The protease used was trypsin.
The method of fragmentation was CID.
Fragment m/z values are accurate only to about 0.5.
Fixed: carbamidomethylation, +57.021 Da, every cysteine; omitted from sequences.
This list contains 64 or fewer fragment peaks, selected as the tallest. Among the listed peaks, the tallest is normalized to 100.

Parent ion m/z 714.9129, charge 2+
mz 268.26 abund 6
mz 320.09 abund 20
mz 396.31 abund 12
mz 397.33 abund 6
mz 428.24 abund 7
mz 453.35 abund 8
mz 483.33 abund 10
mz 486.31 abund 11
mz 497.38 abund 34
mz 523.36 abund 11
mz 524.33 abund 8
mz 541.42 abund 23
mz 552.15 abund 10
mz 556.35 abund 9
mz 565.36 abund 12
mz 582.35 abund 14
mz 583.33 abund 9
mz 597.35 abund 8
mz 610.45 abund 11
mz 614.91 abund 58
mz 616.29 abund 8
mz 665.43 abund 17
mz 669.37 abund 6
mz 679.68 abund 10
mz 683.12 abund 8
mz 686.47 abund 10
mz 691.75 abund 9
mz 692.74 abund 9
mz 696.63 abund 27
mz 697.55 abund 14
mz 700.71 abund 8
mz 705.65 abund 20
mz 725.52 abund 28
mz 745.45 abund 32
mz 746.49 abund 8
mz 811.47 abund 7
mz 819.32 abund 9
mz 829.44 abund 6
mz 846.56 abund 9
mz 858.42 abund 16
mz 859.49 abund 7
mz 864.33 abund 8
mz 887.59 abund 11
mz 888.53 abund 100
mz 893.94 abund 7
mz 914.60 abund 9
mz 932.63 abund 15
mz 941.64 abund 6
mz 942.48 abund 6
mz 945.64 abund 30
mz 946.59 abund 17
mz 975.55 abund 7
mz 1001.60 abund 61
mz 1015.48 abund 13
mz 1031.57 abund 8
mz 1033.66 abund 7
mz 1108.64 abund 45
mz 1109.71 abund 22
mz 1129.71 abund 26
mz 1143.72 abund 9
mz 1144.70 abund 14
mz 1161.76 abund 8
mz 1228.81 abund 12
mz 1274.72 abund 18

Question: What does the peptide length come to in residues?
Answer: Length: 12 residues.

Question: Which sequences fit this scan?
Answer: SIVQLYDITQIK[Label:13C(6)15N(2)] - firm

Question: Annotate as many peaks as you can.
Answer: {"y2": 268.26, "y3": 396.31, "y4": 497.38, "y5": 610.45, "y6": 725.52, "y7": 888.53, "y8": 1001.60, "y9": 1129.71, "y9++": 565.36, "y10": 1228.81, "y10++": 614.91, "b4": 428.24, "b5": 541.42, "b8": 932.63, "b9": 1033.66, "b10": 1161.76, "b11": 1274.72, "b5-H2O": 523.36, "b6-H2O": 686.47, "b8-H2O": 914.60, "b10-H2O": 1143.72, "b10-NH3": 1144.70}

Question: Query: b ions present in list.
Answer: b4, b5, b8, b9, b10 and b11.

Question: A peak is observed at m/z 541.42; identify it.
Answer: For m/z 541.42, the assignment is b5: the first 5 residues (SIVQL), charge 1+.

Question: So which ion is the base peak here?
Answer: m/z 888.53 is y7: the last 7 residues (YDITQIK), charge 1+.